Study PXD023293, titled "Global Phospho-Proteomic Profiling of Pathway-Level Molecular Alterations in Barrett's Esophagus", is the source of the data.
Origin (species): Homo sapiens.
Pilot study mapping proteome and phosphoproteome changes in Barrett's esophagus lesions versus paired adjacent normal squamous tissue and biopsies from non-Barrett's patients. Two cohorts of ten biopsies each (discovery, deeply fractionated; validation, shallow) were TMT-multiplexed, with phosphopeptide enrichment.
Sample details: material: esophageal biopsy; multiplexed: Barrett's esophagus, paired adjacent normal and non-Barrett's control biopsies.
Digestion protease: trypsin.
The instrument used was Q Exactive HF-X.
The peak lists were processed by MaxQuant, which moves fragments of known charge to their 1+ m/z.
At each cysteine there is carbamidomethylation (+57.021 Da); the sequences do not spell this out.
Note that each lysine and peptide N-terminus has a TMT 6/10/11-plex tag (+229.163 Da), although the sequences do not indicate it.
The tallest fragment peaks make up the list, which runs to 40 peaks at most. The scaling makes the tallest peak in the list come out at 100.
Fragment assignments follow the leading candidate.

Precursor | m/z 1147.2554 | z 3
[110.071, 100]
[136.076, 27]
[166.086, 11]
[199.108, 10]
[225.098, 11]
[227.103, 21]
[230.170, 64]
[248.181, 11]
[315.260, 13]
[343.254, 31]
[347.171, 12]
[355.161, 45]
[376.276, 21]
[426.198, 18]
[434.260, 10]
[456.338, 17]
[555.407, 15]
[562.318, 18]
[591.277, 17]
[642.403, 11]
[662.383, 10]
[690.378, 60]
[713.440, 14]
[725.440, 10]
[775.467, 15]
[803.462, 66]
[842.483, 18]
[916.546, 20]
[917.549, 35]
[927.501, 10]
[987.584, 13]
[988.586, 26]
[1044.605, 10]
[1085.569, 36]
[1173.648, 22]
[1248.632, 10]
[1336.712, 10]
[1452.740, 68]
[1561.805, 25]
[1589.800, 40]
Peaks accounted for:
110.071 H immonium
136.076 Y immonium
230.170 cleaved tag
Call: GAGHPCYLDKPEEWHTGLLDFLQGLQ [0.60]; another sequence or form [0.40]
Neutral mass: 3438.744 Da